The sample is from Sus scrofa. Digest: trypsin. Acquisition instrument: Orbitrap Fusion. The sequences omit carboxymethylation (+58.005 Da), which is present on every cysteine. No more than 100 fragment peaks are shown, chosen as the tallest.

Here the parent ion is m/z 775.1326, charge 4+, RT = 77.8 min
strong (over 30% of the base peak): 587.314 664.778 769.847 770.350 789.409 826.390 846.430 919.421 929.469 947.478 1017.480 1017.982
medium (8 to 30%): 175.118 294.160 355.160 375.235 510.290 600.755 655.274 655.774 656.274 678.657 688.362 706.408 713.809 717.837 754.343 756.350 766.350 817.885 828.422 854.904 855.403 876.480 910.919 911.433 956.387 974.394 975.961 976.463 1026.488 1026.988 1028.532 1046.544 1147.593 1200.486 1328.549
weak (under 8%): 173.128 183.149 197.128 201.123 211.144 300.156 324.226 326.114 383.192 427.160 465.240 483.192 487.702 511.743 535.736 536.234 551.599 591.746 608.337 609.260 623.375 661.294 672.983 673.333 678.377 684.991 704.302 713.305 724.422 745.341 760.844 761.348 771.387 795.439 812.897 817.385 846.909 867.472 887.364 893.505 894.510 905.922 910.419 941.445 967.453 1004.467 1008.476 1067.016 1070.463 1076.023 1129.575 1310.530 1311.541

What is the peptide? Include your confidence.
EEPHHQESPEQPLLGELTVTGTTPDSLR - 99%

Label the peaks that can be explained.
173.128 int(TV-CO); 175.118 y1; 183.149 int(PL-CO); 201.123 int(TV); 211.144 int(PL); 294.160 y5²⁺; 300.156 int(LGE); 324.226 int(PLL); 355.160 int(PEQ); 375.235 y3; 465.240 y9-H2O²⁺; 487.702 b8²⁺; 510.290 int(PLLGE); 536.234 b9²⁺; 587.314 y5; 591.746 b10-H2O²⁺; 600.755 b10²⁺; 623.375 int(PLLGEL); 655.774 b11-H2O²⁺; 656.274 b11-H2O²⁺ isotope; 664.778 b11²⁺; 678.377 int(PEQPLL); 688.362 y6; 704.302 b12-H2O²⁺; 713.305 b12²⁺; 713.809 b12²⁺ isotope; 760.844 b13-H2O²⁺; 761.348 b13-H2O²⁺ isotope; 769.847 b13²⁺; 770.350 b13²⁺ isotope; 789.409 y7; 817.385 b14-H2O²⁺; 817.885 b14-H2O²⁺ isotope; 826.390 b14²⁺; 828.422 y8-H2O; 846.430 y8; 854.904 b15²⁺; 855.403 b15²⁺ isotope; 876.480 y17-H2O²⁺; 887.364 b7; 910.419 b16-H2O²⁺; 910.919 b16-H2O²⁺ isotope; 919.421 b16²⁺; 929.469 y9-H2O; 947.478 y9; 956.387 b8-H2O; 967.453 b17-NH3²⁺; 974.394 b8; 975.961 b17²⁺; 976.463 b17²⁺ isotope; 1017.480 b18-H2O²⁺; 1017.982 b18-NH3²⁺; 1026.488 b18²⁺; 1026.988 b18²⁺ isotope; 1028.532 y10-H2O; 1046.544 y10; 1067.016 b19-H2O²⁺; 1076.023 b19²⁺; 1129.575 y11-H2O; 1147.593 y11; 1200.486 b10; 1310.530 b11-H2O; 1311.541 b11-H2O isotope; 1328.549 b11

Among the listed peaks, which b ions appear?
b7, b8, b9, b10, b11, b12, b13, b14, b15, b16, b17, b18 and b19.